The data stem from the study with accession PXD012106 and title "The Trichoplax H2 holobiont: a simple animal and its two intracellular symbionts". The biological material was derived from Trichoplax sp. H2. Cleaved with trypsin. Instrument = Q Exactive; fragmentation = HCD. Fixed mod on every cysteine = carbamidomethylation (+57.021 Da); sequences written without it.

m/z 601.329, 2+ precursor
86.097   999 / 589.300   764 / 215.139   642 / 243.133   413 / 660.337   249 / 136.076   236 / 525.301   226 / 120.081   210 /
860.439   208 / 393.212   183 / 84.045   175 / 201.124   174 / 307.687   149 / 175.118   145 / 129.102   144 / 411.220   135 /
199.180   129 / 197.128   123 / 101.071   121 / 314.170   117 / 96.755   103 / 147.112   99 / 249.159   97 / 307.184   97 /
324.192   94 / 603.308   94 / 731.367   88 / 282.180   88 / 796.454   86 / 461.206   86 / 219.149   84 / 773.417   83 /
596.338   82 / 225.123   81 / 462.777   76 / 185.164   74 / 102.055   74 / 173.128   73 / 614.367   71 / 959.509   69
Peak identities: y1 (147.112); y5 (589.300); y6 (660.337); y7 (773.417); y9 (959.509); b2 (243.133); y1-H2O (129.102); y5-CH4SO (525.301); y6-CH4SO (596.338); y8-CH4SO (796.454); b2-H2O (225.123); b3-H2O (324.192); b4-H2O (411.220); a1 (102.055); a2 (215.139); int(SL-CO) (173.128); int(SL) (201.124); int(LAP) (282.180); Imm-E-H2O (84.045); Imm-L/I (86.097)
Peptide call: EIVSLAPPTM[+15.9949]K
ID confidence: 0.99
Share of listed intensity explained: 66%
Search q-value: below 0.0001